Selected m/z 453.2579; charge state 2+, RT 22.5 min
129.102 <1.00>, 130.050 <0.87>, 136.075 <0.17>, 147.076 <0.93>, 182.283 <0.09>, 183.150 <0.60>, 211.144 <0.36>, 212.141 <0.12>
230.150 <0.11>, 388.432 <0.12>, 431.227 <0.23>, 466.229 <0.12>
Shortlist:
* TKPIYGVQ, 75%
Precursor neutral mass: 904.501 Da
Fragment ions:
y1-NH3+ 130.050
imm. Y 136.075
y1+ 147.076
internal-PI-CO 183.150
internal-PI 211.144
b2-H2O+ 212.141
b2+ 230.150
internal-PIYG 431.227
y4+ 466.229

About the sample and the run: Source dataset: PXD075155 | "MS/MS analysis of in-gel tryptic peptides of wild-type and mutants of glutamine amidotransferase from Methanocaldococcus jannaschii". Sample origin: Methanocaldococcus jannaschii. Conditions of this sample: material: purified recombinant glutamine amidotransferase, in-gel tryptic peptides; genotype: D110N substitution. enzyme=trypsin. Mass spectrometer: Q Exactive HF.